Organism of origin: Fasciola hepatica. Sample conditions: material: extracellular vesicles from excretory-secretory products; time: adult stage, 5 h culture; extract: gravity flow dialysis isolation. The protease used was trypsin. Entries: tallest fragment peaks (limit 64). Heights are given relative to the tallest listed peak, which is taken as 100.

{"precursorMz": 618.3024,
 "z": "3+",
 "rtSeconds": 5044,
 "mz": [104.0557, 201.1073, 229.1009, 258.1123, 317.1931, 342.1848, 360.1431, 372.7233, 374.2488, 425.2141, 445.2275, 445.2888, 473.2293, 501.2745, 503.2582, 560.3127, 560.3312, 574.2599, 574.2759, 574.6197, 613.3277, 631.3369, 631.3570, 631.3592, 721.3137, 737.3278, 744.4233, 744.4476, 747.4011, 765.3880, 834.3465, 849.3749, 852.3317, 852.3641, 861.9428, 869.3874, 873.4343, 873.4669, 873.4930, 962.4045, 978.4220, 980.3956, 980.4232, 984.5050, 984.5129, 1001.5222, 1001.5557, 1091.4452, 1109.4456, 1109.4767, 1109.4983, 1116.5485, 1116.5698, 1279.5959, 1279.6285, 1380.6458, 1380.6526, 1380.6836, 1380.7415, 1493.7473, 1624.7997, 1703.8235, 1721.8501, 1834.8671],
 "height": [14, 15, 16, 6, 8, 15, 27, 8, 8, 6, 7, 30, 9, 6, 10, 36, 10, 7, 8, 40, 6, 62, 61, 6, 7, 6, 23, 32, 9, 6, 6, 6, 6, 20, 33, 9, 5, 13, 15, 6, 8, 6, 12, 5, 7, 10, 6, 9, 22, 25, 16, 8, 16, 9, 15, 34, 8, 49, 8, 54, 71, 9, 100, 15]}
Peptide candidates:
1. MPMLTYDQELADAARK: 99%
Chemical formula: C79H129N21O26S2
Theoretical neutral mass: 1851.8859 Da
Precursor mass error: -0.3 ppm
Explained intensity: 66%
Protein: SCP domain-containing protein (D915_004622, A0A4E0S197)
Protein positions: 61-76
Taxon: Fasciola hepatica
Order not shown by the fragments: A14-K16
Fragment annotation: 374.25 y(3), 445.29 y(4), 560.31 y(5), 631.36 y(6), 744.45 y(7), 372.72 y(7)^2, 873.47 y(8), 1001.52 y(9), 501.27 y(9)^2, 1116.57 y(10), 1279.63 y(11), 1380.68 y(12), 1493.75 y(13), 1624.80 y(14), 1721.85 y(15), 574.62 y(15)^3, 229.10 b(2), 360.14 b(3), 473.23 b(4), 574.28 b(5), 737.33 b(6), 852.36 b(7), 980.42 b(8), 1109.48 b(9), 984.51 y(9)-17, 1703.82 y(15)-18, 834.35 b(7)-18, 962.40 b(8)-18, 1091.45 b(9)-18, 201.11 a(2), 445.23 a(4), 342.18 internal-PML, 104.06 imm(M)